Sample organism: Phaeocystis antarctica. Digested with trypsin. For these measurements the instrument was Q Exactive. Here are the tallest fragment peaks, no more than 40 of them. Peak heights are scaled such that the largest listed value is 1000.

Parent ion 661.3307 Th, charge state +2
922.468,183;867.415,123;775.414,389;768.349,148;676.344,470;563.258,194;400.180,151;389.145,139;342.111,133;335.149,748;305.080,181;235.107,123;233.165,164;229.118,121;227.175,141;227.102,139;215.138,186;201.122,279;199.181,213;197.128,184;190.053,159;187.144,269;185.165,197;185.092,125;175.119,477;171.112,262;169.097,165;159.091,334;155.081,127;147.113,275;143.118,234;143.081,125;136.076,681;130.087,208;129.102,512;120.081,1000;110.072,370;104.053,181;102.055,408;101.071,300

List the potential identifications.
LGNDFVLLDC(cam)R, 99%

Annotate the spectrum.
{"y(1)": 175.119, "y(2)": 335.149, "y(4)": 563.258, "y(5)": 676.344, "y(6)": 775.414, "y(7)": 922.468, "b(2)": 171.112, "b(4)": 400.180, "a(2)": 143.118, "internal LDC(cam)": 389.145, "Imm-F": 120.081}

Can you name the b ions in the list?
b2 and b4.

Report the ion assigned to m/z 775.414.
m/z 775.414 is labelled y(6), which refers to the last 6 residues (VLLDCR), charge 1+.

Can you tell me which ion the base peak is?
You are looking at Imm-F at m/z 120.081, which corresponds to the immonium ion of phenylalanine.

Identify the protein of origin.
diaminopimelate epimerase (PANT1444_LOCUS12399, A0A7S0ETS4), residues 28 to 38.